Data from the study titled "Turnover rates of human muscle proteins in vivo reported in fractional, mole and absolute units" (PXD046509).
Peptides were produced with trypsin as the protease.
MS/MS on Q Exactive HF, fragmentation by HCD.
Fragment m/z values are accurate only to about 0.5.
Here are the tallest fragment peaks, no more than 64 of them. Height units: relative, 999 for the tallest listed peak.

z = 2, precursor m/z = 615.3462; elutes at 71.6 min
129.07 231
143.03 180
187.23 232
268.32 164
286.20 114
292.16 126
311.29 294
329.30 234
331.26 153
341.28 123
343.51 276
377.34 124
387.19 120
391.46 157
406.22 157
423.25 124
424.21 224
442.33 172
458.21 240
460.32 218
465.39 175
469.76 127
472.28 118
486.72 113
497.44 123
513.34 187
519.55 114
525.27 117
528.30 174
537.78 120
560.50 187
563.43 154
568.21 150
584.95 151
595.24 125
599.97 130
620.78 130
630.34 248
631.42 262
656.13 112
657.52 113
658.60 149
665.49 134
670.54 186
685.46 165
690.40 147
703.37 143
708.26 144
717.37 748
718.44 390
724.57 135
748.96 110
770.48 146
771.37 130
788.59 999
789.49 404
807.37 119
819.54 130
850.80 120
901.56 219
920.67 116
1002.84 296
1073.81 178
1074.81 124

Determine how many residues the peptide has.
The peptide is 12 residues long.

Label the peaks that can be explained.
331.26: y3+ +VGR
460.32: y4+ +E
630.34: y6+ +GL
717.37: y7+ +S
788.59: y8+ +A
901.56: y9+ +L
1073.81: y11+ +AT
329.30: b3+ +[Carbamyl]-IAT
442.33: b4+ +L
513.34: b5+ +A
657.52: b7+ +SG
770.48: b8+ +L
311.29: b3-H2O+
424.21: b4-H2O+
129.07: a1+
718.44: y7+ 13C
789.49: y8+ 13C
1074.81: y11+ 13C

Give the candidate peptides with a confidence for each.
[Carbamyl]-IATLASGLEVGR (prob. 85%)

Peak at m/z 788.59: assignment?
The ion y8+ accounts for m/z 788.59: the last 8 residues (ASGLEVGR), charge 1+.

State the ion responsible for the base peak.
That's y8+ at m/z 788.59, in other words the last 8 residues (ASGLEVGR), charge 1+.

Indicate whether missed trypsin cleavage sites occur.
No missed sites.

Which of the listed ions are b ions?
b3, b4, b5, b7 and b8.